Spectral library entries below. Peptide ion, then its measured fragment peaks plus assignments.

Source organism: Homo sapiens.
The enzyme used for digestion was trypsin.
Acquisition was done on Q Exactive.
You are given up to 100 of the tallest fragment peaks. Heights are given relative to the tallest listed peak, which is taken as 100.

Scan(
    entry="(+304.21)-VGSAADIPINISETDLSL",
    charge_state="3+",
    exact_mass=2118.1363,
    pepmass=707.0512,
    mz=[110.071,132.092,132.102,141.093,141.103,143.100,143.109,145.100,145.110,147.109,155.118,163.098,163.119,171.091,173.128,183.113,183.149,187.072,189.087,195.076,199.072,200.140,201.124,201.183,211.145,213.087,217.082,219.134,219.193,228.134,229.118,258.109,265.665,280.166,297.155,297.192,298.141,300.119,301.181,305.209,310.189,312.153,315.167,318.130,325.187,330.165,345.705,376.283,388.269,393.253,399.185,402.163,403.219,403.276,404.277,410.275,412.218,415.146,421.245,426.197,433.157,438.271,459.762,461.298,501.225,507.293,508.284,510.218,523.252,525.303,528.229,530.322,546.241,548.330,601.357,606.290,619.373,620.367,636.338,678.393,690.403,737.376,773.367,804.438,805.431,852.408,853.395,870.421,890.515,917.511,918.516,1128.666,1242.686],
    intensity=[4.8,1.3,27.1,3.9,1.7,3.1,1.7,2.9,4.2,1.5,1.5,1.3,1.7,1.0,19.4,4.8,17.2,1.4,3.6,3.0,1.6,10.3,11.2,3.4,10.1,1.5,9.3,35.6,3.0,9.3,1.7,3.3,3.3,1.0,3.4,1.6,1.3,1.9,5.1,4.0,1.0,1.3,1.1,1.6,40.4,1.7,3.2,3.1,1.2,1.3,1.1,1.9,1.9,1.5,28.0,8.2,1.1,5.0,1.1,1.2,5.5,11.6,1.2,6.0,1.3,1.1,4.9,1.1,1.1,3.5,3.3,7.8,3.3,8.3,1.6,1.3,11.9,3.6,1.5,1.1,9.7,1.0,1.3,6.7,100.0,3.6,1.8,6.7,1.5,1.8,43.4,1.6,1.8],
    assignment=["","","y1","","","","","","","","","","","","","","internal-IP-CO","internal-AD","internal-SE-CO","","internal-SE-H2O","internal-IN-CO","y2-H2O","","internal-IP","","internal-SE","y2","","internal-IN","internal-DI","internal-AAD","","","internal-NIS-H2O","","","internal-SET-H2O","","cleaved tag","","internal-ISE-H2O","internal-NIS","internal-SET","internal-PIN","internal-ISE","","a1","","","","","","","b1","","","","","","internal-SETD","internal-IPIN","","b2","","","","","","internal-PINIS","","b3-H2O","","b3","b4-H2O","","b4","","","","b5","","","","b6","","","","a7","","b7","b9","b10"]
)
Reliability: almost certain, 99%